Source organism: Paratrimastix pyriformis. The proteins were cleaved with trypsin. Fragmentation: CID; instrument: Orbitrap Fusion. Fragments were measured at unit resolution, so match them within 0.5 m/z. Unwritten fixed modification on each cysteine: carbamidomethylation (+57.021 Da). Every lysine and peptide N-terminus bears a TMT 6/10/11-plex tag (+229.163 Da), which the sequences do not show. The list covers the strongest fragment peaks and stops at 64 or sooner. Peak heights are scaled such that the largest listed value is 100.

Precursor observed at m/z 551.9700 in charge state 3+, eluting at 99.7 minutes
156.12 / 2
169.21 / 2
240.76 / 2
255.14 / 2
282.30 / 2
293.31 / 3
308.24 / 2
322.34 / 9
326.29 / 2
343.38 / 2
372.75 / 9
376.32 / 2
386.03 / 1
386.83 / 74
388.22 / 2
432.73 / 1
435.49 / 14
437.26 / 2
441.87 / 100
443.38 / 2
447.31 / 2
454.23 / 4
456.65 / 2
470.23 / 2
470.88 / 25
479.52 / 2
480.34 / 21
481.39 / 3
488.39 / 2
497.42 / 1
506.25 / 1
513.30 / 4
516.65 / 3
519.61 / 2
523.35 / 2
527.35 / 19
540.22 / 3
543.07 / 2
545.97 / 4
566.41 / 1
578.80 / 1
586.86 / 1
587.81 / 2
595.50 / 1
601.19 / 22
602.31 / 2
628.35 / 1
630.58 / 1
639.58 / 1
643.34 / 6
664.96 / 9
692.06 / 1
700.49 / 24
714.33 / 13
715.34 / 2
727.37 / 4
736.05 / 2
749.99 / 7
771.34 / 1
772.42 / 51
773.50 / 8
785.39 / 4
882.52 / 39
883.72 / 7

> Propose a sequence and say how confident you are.
LHYEPALFQAVH 0.99

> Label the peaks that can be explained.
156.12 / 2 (y_1)
169.21 / 2 (?)
240.76 / 2 (?)
255.14 / 2 (?)
282.30 / 2 (?)
293.31 / 3 (?)
308.24 / 2 (?)
322.34 / 9 (b_3++)
326.29 / 2 (y_3)
343.38 / 2 (b_1)
372.75 / 9 (?)
376.32 / 2 (?)
386.03 / 1 (?)
386.83 / 74 (b_4++)
388.22 / 2 (?)
432.73 / 1 (?)
435.49 / 14 (b_5++)
437.26 / 2 (?)
441.87 / 100 (y_8++)
443.38 / 2 (?)
447.31 / 2 (?)
454.23 / 4 (y_4)
456.65 / 2 (?)
470.23 / 2 (?)
470.88 / 25 (b_6++)
479.52 / 2 (?)
480.34 / 21 (b_2)
481.39 / 3 (b_2 M+1)
488.39 / 2 (?)
497.42 / 1 (?)
506.25 / 1 (?)
513.30 / 4 (?)
516.65 / 3 (?)
519.61 / 2 (?)
523.35 / 2 (?)
527.35 / 19 (b_7++)
540.22 / 3 (?)
543.07 / 2 (?)
545.97 / 4 (?)
566.41 / 1 (?)
578.80 / 1 (?)
586.86 / 1 (?)
587.81 / 2 (?)
595.50 / 1 (?)
601.19 / 22 (y_5)
602.31 / 2 (y_5 M+1)
628.35 / 1 (?)
630.58 / 1 (?)
639.58 / 1 (?)
643.34 / 6 (b_3)
664.96 / 9 (b_9++)
692.06 / 1 (?)
700.49 / 24 (b_10++)
714.33 / 13 (y_6)
715.34 / 2 (y_6 M+1)
727.37 / 4 (?)
736.05 / 2 (?)
749.99 / 7 (b_11++)
771.34 / 1 (?)
772.42 / 51 (b_4)
773.50 / 8 (b_4 M+1)
785.39 / 4 (y_7)
882.52 / 39 (y_8)
883.72 / 7 (y_8 M+1)